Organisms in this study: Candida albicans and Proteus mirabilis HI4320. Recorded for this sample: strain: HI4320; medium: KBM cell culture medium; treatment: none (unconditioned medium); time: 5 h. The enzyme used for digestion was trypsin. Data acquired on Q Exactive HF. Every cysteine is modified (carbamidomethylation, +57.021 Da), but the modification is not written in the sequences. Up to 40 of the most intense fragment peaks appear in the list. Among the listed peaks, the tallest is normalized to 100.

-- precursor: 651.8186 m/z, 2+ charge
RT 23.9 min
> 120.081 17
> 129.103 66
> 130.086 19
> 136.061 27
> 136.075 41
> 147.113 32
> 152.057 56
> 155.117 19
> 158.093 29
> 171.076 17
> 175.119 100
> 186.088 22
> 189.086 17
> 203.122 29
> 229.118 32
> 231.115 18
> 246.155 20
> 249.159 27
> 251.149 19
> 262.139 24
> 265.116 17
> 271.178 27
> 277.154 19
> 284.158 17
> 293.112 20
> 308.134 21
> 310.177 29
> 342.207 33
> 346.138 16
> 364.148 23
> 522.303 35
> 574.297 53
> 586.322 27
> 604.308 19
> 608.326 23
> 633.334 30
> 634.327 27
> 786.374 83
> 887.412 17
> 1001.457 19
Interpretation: STLNTPDAQEAR
Reliability: 0.99
Competing matches: none in contention
PTMs: none
Chemical formula: C52H87N17O22
Theoretical neutral mass: 1301.6212 Da
Intensity explained: 31%
Bond coverage: 7 of 11
Protein: DNA primase (dnaG, B4EW59)
Residues the ladder does not order: S1-T2, P6-D7, A8-E10
Marked peaks: 158.093 [y1-NH3], 171.076 [b2-H2O], 175.119 [y1], 189.086 [b2], 246.155 [y2], 284.158 [b3-H2O], 574.297 [y5], 786.374 [y7], 887.412 [y8], 1001.457 [y9]